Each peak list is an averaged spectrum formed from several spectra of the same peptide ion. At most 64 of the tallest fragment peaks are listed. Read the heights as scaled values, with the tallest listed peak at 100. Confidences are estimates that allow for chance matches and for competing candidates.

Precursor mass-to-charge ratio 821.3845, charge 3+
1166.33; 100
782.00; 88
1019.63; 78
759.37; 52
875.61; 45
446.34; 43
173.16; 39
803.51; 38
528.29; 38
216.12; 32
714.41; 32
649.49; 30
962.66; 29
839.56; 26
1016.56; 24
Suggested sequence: LEDGDEAGDGAGRAEGSGTTAVSALR, toss-up
Peak labels: 446.34 = y4, 875.61 = y9, 962.66 = y10, 1019.63 = y11, 1166.33 = y25-H2O 2+

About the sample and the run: Sample organism: Zea mays. Ions fragmented via HCD. The fragment scans are low resolution (about ±0.5 m/z).